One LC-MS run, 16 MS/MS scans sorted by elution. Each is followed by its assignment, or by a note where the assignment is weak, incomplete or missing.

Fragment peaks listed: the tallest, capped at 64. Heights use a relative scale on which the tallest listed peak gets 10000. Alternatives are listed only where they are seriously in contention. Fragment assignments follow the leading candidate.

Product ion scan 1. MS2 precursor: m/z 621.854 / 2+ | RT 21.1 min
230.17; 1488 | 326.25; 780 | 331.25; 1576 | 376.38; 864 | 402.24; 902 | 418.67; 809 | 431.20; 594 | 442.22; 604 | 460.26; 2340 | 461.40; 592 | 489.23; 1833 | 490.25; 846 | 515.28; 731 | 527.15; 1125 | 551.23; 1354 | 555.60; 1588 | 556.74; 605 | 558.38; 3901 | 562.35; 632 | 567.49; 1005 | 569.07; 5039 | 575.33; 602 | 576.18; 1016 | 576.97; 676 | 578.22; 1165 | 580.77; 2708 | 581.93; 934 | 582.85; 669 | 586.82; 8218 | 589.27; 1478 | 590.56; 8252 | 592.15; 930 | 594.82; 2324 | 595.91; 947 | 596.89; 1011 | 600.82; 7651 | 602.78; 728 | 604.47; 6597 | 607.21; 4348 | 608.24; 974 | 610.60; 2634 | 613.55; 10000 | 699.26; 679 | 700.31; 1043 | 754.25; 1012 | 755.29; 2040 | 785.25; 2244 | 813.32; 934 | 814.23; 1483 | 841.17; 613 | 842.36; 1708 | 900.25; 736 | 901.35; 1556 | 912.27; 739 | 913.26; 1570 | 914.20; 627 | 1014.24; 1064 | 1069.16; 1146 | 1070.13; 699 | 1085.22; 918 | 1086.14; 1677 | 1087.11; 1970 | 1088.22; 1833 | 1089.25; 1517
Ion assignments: 558.38 is a4, 489.23 is b3, 331.25 is b1, 754.25 is y7, 813.32 is b6, 402.24 is b2, 326.25 is y3-NH3, 699.26 is b5
Assignment: (tmt)-TASPINSPAR [0.99]
Matched intensity: 10%

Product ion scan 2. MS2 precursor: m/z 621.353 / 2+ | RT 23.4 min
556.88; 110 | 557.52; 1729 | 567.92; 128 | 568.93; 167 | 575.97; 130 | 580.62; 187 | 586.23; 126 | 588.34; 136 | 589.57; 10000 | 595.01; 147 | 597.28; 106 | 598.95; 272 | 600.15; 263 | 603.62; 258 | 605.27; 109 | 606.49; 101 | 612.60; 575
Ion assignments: no assignments
Assignment: (tmt)-M(ox)VSGM(ox)VK(tmt) [0.60]

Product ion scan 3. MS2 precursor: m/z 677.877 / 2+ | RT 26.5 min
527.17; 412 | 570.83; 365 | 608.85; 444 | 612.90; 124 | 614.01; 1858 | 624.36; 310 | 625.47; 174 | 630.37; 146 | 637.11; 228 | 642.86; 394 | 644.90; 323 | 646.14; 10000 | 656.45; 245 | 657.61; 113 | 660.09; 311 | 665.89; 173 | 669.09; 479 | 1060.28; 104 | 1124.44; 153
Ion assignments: 669.09 is prec-H2O++
Assignment: (tmt)-VM(ox)M(ox)EVQK(tmt) [0.60]

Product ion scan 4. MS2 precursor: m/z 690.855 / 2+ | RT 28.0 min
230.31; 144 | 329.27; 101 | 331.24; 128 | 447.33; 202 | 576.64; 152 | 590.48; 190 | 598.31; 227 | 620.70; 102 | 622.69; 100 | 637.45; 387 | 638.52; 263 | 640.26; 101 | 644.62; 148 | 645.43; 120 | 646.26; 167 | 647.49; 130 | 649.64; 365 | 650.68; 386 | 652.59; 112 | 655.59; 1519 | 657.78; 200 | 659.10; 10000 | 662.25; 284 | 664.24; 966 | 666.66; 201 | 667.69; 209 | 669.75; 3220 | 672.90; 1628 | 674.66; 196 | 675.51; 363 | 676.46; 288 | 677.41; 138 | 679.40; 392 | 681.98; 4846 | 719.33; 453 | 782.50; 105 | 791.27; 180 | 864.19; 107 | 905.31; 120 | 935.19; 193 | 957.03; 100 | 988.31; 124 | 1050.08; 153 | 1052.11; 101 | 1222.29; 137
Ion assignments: 681.98 is prec-H2O++, 719.33 is y6, 662.25 is b4
Assignment: (tmt)-VM(ox)ADELTNSR [0.90]
Matched intensity: 19%

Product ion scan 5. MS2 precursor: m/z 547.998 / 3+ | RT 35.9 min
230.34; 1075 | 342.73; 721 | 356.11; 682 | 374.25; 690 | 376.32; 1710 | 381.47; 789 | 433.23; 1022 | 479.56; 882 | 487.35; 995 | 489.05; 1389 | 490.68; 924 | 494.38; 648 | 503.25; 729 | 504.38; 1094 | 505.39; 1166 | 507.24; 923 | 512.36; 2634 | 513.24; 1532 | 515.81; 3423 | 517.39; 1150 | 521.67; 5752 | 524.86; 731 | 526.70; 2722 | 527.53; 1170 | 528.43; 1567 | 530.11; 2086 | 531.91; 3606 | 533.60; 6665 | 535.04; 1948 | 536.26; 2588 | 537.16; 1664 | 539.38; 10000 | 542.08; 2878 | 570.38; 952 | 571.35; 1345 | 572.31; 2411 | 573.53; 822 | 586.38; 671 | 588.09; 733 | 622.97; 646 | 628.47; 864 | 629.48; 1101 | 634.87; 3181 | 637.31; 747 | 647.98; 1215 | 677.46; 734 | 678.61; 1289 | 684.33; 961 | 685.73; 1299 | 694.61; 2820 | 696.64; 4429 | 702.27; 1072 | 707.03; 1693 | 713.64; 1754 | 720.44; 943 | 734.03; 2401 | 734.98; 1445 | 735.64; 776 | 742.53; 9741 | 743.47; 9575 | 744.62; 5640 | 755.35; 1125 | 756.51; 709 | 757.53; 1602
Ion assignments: 634.87 is y9++, 678.61 is y10++, 755.35 is b6, 684.33 is b5, 570.38 is b4, 342.73 is b5++, 374.25 is b2, 356.11 is b2-H2O, 586.38 is y8++
Assignment: (tmt)-GSPVNALQNK(tmt)R [0.99]
Matched intensity: 8%

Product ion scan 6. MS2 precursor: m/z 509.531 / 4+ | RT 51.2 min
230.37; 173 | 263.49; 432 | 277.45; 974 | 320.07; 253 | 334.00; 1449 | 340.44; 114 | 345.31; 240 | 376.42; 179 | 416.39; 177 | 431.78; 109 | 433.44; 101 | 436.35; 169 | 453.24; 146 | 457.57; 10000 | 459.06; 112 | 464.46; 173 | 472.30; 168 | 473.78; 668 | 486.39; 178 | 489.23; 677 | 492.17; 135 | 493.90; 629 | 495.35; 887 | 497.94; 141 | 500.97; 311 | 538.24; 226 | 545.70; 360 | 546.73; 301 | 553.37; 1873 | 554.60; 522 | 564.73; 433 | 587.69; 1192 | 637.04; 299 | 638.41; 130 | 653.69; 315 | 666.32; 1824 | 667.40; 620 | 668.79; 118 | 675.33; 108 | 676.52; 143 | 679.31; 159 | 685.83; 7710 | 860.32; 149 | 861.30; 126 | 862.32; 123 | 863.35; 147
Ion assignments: 457.57 is y10+++, 685.83 is y10++, 553.37 is b3, 666.32 is b4, 334.00 is b4++, 587.69 is y8++, 277.45 is b3++, 495.35 is y11+++, 667.40 is b4 M+1, 564.73 is y13+++, 637.04 is y9++, 345.31 is b1, 538.24 is y7++
Assignment: (tmt)-DAHIPVVEEHVM(ox)GK(tmt) [0.99]
Matched intensity: 78%

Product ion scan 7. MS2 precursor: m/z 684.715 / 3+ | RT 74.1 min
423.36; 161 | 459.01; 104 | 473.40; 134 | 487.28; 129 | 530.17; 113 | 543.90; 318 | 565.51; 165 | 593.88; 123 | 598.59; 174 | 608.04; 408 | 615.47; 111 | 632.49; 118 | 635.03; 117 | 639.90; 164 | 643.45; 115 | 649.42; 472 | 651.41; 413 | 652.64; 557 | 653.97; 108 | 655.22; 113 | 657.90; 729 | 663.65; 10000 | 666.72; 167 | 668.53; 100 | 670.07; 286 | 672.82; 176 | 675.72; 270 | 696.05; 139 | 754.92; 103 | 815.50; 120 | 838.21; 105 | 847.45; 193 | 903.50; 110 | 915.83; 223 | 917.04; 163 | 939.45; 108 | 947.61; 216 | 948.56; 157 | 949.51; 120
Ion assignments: 608.04 is b7++, 543.90 is b6++
Assignment: (tmt)-EK(tmt)EAGLQM(ox)FGQLAR [0.90]
Matched intensity: 4%

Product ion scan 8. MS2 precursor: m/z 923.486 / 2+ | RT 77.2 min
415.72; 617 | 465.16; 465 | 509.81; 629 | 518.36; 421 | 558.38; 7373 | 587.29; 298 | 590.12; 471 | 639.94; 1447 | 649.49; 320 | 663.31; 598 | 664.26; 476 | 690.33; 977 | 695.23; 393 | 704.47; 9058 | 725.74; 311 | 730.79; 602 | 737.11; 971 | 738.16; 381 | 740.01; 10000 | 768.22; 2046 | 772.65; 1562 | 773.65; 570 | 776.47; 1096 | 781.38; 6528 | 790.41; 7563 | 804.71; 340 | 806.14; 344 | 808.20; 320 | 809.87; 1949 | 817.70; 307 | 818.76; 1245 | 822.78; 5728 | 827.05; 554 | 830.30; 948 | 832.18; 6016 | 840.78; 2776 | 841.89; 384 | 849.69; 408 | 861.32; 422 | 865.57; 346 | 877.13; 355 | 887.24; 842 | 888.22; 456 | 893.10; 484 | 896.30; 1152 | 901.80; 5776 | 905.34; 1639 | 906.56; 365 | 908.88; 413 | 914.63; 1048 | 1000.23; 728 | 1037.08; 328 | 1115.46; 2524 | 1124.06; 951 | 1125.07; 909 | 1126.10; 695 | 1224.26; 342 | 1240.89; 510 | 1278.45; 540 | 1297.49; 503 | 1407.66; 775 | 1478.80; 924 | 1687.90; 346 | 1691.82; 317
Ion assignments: 896.30 is b6-H2O, 518.36 is y3
Assignment: (tmt)-EFYSASVAEDAAK(tmt) [0.50]

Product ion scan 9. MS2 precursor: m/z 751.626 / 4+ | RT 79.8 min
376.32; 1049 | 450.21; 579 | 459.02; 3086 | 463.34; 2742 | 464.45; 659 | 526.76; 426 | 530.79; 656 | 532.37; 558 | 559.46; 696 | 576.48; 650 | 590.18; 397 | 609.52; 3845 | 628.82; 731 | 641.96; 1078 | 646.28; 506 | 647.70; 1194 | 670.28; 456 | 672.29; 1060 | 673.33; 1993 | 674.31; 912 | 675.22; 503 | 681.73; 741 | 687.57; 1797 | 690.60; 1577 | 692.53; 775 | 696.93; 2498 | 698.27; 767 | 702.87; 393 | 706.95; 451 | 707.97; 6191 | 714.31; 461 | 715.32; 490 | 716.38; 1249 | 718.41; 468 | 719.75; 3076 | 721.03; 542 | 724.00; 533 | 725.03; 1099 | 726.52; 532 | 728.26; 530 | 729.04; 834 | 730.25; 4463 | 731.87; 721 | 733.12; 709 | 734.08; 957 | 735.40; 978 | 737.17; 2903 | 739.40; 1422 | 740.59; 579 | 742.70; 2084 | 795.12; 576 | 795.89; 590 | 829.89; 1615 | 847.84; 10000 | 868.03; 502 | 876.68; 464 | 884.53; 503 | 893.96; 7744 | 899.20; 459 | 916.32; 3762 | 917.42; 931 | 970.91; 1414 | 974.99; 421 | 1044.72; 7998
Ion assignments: 1044.72 is b19++, 893.96 is b16++, 707.97 is b13++, 609.52 is y9++, 459.02 is y6++, 463.34 is y2, 673.33 is y10++ or y4-NH3, 829.89 is b15++, 690.60 is y4, 970.91 is b18++, 716.38 is b5, 672.29 is b12++, 376.32 is y1, 464.45 is y2 M+1, 530.79 is b9++, 576.48 is y3, 884.53 is b7-H2O
Assignment: (tmt)-GASDRDAASGPEAPM(ox)QPGFPENLSK(tmt) [0.99]
Matched intensity: 44%

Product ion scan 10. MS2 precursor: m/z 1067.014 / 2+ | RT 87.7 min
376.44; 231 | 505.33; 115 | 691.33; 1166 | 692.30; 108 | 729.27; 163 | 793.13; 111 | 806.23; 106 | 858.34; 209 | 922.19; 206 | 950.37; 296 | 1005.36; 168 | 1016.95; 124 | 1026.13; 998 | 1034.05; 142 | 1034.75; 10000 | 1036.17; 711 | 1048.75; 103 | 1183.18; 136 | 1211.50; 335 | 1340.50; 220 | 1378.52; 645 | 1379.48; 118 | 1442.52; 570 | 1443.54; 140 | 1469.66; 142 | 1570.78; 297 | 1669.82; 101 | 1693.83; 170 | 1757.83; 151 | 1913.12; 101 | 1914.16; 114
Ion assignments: 691.33 is y3, 1442.52 is b11, 1211.50 is y8, 1570.78 is y11, 950.37 is y6, 376.44 is y1, 1340.50 is y9, 922.19 is b6, 1443.54 is b11 M+1, 505.33 is y2, 692.30 is y3 M+1
Assignment: (tmt)-SM(ox)VTEEFNGSDWEK(tmt) [0.99]
Matched intensity: 20%

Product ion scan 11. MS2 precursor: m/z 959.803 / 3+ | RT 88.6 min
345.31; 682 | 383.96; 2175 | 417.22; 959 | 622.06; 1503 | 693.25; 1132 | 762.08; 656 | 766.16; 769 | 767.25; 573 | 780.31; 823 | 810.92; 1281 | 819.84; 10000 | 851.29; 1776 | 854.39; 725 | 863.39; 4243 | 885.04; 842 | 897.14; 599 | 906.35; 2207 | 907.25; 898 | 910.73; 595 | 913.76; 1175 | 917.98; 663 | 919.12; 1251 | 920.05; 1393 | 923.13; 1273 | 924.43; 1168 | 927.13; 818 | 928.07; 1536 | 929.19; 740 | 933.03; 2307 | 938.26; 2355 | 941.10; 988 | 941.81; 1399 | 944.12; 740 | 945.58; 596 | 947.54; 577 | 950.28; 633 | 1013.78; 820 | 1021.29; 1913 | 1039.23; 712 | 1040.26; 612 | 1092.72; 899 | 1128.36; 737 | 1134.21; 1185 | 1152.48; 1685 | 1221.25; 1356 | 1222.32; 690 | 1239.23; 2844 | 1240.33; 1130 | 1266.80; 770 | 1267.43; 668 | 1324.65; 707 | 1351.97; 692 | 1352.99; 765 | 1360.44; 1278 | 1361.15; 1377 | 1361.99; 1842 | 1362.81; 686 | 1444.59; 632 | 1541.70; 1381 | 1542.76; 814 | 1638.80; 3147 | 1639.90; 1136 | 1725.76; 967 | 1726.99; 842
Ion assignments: 819.84 is y12++, 863.39 is y13++, 1638.80 is y12, 938.26 is b7, 383.96 is y4++, 1021.29 is b8-H2O, 851.29 is b6, 1152.48 is b9, 622.06 is b3, 920.05 is y14++, 1541.70 is y11, 810.92 is y12-H2O++, 1639.90 is y12 M+1, 693.25 is b4, 1725.76 is y13, 780.31 is b5, 1013.78 is y16++, 1542.76 is y11 M+1, 1266.80 is y21++, 1128.36 is y19++, 854.39 is y13-H2O++, 1039.23 is b8, 1351.97 is b21++, 345.31 is b1, 1444.59 is y10
Assignment: (tmt)-DYNASASTISPPSSMEEDK(tmt)FSR [0.99]
Matched intensity: 52%

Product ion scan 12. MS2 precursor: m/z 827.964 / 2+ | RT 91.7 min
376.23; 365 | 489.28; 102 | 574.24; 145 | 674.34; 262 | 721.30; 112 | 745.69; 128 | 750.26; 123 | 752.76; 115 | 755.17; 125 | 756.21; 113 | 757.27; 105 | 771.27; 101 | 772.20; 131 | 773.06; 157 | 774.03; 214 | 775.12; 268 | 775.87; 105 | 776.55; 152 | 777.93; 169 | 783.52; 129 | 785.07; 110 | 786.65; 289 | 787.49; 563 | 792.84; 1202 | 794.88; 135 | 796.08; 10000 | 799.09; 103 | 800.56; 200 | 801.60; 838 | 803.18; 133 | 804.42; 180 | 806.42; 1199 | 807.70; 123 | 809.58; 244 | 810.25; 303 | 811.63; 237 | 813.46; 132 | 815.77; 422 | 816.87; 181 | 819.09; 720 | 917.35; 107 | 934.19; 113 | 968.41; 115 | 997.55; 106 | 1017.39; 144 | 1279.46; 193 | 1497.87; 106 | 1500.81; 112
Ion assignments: 819.09 is prec-H2O++, 787.49 is y5, 376.23 is y1, 674.34 is y4, 489.28 is y2
Assignment: (tmt)-TNEM(ox)FINAIK(tmt) [0.90]
Matched intensity: 9%

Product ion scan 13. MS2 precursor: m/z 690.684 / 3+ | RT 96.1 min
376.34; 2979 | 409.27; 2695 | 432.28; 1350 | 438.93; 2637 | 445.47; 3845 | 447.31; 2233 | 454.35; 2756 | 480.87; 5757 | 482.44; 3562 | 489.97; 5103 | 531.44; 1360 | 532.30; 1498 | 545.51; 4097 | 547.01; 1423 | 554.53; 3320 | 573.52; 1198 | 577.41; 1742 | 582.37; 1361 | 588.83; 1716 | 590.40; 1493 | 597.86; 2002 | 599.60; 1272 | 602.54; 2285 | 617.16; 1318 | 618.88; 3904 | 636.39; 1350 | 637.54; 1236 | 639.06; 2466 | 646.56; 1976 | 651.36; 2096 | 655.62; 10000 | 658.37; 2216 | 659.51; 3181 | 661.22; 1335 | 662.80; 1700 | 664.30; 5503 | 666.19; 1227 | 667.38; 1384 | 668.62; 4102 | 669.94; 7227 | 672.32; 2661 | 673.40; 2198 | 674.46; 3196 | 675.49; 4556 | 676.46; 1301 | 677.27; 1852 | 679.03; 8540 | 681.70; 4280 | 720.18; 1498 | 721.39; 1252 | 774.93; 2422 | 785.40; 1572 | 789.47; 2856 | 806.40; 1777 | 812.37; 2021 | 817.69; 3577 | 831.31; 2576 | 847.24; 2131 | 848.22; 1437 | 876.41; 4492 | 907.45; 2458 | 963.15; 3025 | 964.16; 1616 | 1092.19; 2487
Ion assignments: 876.41 is y7, 545.51 is b8-H2O++, 482.44 is y8++, 554.53 is b8++, 409.27 is y3, 438.93 is y7++, 831.31 is b13++, 907.45 is b6, 774.93 is b12++, 651.36 is y5, 597.86 is b9++, 646.56 is b10++, 806.40 is b5, 577.41 is b3, 547.01 is y9++, 582.37 is y10++
Assignment: (tmt)-ALYDNTAESPQELSFR [0.99]
Matched intensity: 23%

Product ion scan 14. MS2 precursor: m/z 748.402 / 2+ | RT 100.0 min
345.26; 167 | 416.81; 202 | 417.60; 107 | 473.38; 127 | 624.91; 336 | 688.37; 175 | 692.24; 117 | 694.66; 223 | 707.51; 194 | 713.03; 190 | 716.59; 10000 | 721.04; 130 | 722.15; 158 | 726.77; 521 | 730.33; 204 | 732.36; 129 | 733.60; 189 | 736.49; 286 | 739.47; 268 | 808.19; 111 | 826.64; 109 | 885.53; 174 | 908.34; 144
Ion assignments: 739.47 is prec-H2O++
Assignment: (tmt)-PM(ox)TLGYWNIR [0.60]

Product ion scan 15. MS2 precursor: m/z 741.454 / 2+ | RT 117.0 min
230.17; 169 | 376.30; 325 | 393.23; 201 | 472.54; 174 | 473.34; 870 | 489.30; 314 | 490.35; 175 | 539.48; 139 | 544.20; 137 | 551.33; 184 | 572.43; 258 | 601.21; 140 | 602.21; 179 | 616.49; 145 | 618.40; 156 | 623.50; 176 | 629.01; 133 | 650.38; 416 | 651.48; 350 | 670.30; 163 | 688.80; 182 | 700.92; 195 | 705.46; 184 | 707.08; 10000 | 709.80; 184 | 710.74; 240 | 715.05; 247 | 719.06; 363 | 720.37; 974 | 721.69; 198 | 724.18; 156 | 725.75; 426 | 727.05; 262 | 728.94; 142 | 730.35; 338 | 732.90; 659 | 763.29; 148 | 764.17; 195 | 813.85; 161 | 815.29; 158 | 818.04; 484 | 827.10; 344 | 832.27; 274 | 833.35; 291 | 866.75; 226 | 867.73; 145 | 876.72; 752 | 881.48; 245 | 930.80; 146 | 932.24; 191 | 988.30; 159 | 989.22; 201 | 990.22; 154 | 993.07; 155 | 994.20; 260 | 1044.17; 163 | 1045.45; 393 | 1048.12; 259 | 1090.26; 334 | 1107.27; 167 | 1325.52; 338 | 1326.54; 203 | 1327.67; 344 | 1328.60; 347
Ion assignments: 650.38 is b4, 376.30 is y1, 489.30 is y2, 393.23 is b1
Assignment: (tmt)-YTGVLTELK(tmt) [0.90]
Matched intensity: 5%

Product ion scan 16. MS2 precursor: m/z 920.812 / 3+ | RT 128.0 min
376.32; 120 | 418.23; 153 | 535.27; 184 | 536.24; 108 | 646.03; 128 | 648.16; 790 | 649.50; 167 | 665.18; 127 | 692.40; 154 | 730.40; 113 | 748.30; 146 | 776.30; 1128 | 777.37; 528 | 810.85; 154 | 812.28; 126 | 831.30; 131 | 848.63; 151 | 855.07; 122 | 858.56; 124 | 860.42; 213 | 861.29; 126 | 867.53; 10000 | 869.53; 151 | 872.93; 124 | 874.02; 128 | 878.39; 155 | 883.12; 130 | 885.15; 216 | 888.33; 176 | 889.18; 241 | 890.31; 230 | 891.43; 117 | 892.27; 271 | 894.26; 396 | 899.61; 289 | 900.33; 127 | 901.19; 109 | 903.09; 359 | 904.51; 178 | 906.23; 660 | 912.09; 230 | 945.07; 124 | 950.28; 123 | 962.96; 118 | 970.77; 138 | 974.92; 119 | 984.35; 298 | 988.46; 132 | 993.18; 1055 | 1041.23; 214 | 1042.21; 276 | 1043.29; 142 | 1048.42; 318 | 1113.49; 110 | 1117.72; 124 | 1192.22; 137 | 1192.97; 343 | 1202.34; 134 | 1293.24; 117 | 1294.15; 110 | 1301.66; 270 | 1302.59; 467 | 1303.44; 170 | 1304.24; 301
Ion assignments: 776.30 is b5, 993.18 is y19++, 648.16 is b4, 777.37 is b5 M+1, 1192.97 is y23++, 860.42 is y16++
Assignment: (tmt)-FSALQPPAPSGSTPSTPVEFDSRR [0.90]
Matched intensity: 16%

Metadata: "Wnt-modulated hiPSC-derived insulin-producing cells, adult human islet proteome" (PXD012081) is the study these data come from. Sample from Homo sapiens. Sample details: run type: fraction series; material: hiPSC-derived pancreatic endocrine cells and adult pancreatic islets (mixed in TMT pool); extract: basic pH reversed-phase peptide fraction. The peptides come from proteins digested with trypsin. Spectra were recorded on Orbitrap Fusion using CID fragmentation. Low-resolution MS/MS; allow 0.5 m/z on fragment masses.